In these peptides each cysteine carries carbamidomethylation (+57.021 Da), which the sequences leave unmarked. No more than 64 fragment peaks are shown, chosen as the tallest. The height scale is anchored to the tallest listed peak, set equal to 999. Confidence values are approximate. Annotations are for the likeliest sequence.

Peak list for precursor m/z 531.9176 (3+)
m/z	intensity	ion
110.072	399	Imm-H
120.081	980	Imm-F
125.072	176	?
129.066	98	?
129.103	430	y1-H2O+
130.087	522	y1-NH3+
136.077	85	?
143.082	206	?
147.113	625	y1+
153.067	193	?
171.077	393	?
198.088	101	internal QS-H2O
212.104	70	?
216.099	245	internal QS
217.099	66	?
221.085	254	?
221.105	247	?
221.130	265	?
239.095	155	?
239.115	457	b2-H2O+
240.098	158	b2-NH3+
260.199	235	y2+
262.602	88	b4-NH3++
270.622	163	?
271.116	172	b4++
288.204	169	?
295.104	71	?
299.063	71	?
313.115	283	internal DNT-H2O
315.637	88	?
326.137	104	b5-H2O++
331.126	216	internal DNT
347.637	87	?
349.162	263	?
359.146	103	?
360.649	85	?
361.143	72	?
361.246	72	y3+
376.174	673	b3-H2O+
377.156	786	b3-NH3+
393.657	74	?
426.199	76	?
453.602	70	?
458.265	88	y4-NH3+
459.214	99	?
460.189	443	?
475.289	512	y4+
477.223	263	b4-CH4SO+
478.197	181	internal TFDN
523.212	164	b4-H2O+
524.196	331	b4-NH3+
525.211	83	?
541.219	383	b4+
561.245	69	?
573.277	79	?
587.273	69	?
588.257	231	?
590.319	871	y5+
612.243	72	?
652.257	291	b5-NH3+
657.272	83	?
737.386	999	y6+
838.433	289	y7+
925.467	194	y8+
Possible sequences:
1) QQHM(+15.99)QSTFDNTIK | 0.99
Monoisotopic mass: 1592.7253 Da; Mass error: +3.5 ppm; Matched intensity: 70%; Cleavages seen: 9 of 12; Protein match: UDP-glucuronosyltransferase 3A2 (UGT3A2, Q3SY77); Protein positions: 214-226; Taxon: Homo sapiens; Stretches of unproven order: Q1-M4

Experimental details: Origin (species): Homo sapiens. Proteins were cut into peptides with trypsin. Fragmented by HCD.